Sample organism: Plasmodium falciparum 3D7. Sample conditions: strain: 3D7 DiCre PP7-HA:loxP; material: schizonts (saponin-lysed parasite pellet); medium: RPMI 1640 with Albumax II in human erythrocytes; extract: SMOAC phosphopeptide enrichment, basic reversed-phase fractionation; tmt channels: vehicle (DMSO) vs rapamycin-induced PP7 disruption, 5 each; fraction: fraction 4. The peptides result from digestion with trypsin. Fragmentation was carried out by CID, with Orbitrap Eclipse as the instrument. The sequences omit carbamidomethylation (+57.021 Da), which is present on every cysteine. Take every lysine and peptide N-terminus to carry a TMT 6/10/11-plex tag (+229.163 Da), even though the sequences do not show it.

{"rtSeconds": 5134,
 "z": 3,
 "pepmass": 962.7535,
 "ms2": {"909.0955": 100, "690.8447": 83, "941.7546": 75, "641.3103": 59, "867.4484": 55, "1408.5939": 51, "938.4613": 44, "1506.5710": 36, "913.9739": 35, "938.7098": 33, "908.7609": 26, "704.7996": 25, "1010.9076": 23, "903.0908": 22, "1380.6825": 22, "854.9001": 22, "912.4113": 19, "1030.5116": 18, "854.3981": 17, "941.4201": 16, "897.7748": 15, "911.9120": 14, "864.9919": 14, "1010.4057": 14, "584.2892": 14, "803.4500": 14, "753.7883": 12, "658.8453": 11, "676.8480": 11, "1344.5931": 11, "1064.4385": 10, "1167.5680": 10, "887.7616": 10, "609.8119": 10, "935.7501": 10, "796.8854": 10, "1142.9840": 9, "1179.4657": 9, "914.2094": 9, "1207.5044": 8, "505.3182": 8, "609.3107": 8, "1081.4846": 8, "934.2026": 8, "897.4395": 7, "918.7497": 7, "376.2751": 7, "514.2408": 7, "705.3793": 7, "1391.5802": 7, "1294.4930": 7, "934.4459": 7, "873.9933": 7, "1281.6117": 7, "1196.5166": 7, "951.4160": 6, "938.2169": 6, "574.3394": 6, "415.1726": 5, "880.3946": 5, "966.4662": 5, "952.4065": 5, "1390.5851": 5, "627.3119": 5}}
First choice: VM[Oxidation]IYDYHNVPDDDNM[Oxidation]MS[Phospho]EK
Confidence in the match: 0.85
Competing matches: VM[Oxidation]IYDYHNVPDDDNMM[Oxidation]S[Phospho]EK (0.15)
Too few site-determining ions to place the modification firmly.
Molecular formula: C114[13C]8H187N26[15N]2O44PS3
Theoretical neutral mass: 2885.2365 Da
Precursor mass error: +0.8 ppm
Matched intensity: 54%
Cleavages seen: 10 of 18
Organism: Plasmodium falciparum
Residues the ladder does not order: V1-D5, P10-D11, N14-S17
Labelled peaks under the best match:
m/z 690.84: b9++
m/z 641.31: b8++
m/z 867.45: b5
m/z 1408.59: y10-H3PO4
m/z 1506.57: y10
m/z 704.80: y10-H3PO4++
m/z 1010.91: y14++ M+1
m/z 1380.68: b9
m/z 854.90: b12++ M+1
m/z 912.41: b13++ M+1
m/z 1030.51: b6
m/z 854.40: b12++
m/z 941.42: precursor-CH4SO+++
m/z 911.91: b13++
m/z 1010.41: y14++
m/z 584.29: b7++
m/z 803.45: b5-CH4SO
m/z 753.79: y10++
m/z 1064.44: y6
m/z 1167.57: b7
m/z 796.89: b11++
m/z 1179.47: y7
m/z 505.32: y2
m/z 1081.48: y7-H3PO4
m/z 376.28: y1
m/z 514.24: int YHNV
m/z 705.38: y4-H3PO4
m/z 1294.49: y8
m/z 1281.61: b8
m/z 1196.52: y8-H3PO4
m/z 574.34: y3-H3PO4
m/z 415.17: int YHN
m/z 966.47: y6-H3PO4